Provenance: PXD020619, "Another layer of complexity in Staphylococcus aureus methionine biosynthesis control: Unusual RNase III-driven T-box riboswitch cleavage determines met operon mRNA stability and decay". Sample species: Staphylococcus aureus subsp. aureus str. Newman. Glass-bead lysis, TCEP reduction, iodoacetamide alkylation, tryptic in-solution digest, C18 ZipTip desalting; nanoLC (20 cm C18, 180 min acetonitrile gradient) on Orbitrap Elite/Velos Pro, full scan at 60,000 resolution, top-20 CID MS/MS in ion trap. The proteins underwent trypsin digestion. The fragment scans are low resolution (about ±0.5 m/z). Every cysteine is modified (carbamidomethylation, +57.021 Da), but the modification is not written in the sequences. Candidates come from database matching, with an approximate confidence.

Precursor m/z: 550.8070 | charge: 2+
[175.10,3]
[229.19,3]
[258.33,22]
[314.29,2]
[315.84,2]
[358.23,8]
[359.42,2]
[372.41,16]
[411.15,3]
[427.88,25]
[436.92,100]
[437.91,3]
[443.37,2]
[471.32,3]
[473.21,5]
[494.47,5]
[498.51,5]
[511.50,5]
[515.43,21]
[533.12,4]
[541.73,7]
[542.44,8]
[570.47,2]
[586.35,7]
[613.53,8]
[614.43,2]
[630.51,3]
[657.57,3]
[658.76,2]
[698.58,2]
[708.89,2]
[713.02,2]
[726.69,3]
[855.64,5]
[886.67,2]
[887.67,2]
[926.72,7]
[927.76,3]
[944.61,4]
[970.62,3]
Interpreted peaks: 175.10 y1, 515.43 y4, 258.33 y4^2, 630.51 y5, 372.41 y6^2, 436.92 y7^2, 494.47 y8^2, 229.19 b2, 358.23 b3, 471.32 b4, 586.35 b5, 314.29 y2-NH3, 613.53 y5-NH3, 427.88 y7-H2O^2, 970.62 y8-NH3, 443.37 a4, 359.42 b3 isotope, 614.43 y5-NH3 isotope
Best match: LDELDALRR
Confidence: 99%
Chemical formula: C46H81N15O16
Intensity explained: 75%
Measured neutral mass: 1099.599 Da